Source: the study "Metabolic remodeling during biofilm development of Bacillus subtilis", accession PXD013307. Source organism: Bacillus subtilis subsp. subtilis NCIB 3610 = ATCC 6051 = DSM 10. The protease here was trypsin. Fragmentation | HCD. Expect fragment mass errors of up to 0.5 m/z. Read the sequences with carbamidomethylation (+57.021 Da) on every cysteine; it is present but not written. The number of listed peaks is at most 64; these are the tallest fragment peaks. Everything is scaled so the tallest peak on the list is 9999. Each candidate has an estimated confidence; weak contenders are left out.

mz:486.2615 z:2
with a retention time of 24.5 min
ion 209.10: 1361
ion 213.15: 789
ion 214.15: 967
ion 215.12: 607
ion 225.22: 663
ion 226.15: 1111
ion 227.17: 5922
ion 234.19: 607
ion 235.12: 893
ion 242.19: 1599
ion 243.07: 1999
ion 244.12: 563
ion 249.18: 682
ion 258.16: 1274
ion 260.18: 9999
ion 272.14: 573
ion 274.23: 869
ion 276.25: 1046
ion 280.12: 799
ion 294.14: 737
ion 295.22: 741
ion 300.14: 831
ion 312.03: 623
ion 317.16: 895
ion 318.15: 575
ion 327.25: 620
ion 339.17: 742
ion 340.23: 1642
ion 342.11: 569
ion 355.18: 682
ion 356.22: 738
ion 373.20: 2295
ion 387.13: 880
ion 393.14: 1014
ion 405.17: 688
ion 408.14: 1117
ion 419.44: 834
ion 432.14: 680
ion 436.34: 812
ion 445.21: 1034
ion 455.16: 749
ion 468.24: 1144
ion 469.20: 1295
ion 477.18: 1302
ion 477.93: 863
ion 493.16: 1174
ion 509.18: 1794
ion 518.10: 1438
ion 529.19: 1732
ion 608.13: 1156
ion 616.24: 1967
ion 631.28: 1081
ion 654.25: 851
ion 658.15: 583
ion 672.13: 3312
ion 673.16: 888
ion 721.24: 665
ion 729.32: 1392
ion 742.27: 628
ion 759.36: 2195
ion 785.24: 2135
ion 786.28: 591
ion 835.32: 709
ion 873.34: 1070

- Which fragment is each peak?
  y2+ 260.18
y3+ 317.16
y4+ 432.14
y5+ 529.19
y6+ 616.24
y7+ 729.32
b2+ 243.07
y2-H2O+ 242.19
y3-NH3+ 300.14
b3-NH3+ 339.17
prec-H2O++ 477.18

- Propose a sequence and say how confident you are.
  {"NQISPDGLK": "99%"}

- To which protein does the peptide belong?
  UPF0699 transmembrane protein YdbS (ydbS, P96615), residues 7 to 15.

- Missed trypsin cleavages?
  Zero.